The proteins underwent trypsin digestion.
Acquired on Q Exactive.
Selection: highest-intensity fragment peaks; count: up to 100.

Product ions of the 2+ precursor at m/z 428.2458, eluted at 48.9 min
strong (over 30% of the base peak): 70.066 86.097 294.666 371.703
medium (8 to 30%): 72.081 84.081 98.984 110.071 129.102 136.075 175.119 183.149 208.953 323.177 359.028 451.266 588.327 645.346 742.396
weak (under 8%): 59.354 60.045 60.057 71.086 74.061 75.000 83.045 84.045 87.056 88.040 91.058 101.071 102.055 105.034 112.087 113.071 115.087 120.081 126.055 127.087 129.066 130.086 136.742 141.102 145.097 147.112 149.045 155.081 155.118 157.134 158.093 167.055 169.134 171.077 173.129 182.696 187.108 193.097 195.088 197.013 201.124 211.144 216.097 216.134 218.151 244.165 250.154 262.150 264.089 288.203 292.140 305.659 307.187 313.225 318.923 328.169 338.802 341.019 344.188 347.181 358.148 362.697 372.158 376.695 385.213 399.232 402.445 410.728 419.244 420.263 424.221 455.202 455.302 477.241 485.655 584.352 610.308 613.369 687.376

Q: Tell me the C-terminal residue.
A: Residue: arginine (R).

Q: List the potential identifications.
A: LPGHYLR (confidence 99%)

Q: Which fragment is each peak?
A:
175.12  y1
288.20  y2
451.27  y3
588.33  y4
294.67  y4^2+
645.35  y5
323.18  y5^2+
742.40  y6
371.70  y6^2+
211.14  b2
158.09  y1-17
250.15  b3-18
183.15  a2
419.24  parent-18^2+
127.09  internal PG-28
155.08  internal PG
195.09  internal GH
292.14  internal PGH
358.15  internal GHY
455.20  internal PGHY
70.07  Imm-P
86.10  Imm-L/I
110.07  Imm-H
112.09  Imm-R-17
136.08  Imm-Y

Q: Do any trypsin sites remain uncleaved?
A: Missed cleavages: none.

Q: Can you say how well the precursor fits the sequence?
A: By calculation the m/z is 428.2454, which means an error of +0.9 ppm.